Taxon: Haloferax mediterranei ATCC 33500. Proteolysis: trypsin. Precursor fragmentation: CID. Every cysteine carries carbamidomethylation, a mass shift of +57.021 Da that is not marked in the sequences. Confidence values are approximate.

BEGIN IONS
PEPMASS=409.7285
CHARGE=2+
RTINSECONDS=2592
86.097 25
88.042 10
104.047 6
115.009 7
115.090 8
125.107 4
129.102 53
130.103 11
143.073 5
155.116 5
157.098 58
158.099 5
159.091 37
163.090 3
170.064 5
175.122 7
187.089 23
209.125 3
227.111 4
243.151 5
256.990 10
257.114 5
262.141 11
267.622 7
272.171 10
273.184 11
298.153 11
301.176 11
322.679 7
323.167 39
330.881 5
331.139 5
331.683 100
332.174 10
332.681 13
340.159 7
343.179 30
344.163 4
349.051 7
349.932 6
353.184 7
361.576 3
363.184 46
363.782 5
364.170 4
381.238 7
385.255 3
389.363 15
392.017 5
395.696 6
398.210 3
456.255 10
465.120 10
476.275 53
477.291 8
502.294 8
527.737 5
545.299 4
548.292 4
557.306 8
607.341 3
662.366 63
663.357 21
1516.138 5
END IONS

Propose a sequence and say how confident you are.
GVWLTSR 85%

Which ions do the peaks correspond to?
y1+: 175.122
y4+: 476.275
y5+: 662.366
y5++: 331.683
b2+: 157.098
b3+: 343.179
b4+: 456.255
b5+: 557.306
y5-H2O++: 322.679
y5-NH3++: 323.167
a2+: 129.102
imm(L/I): 86.097
imm(W): 159.091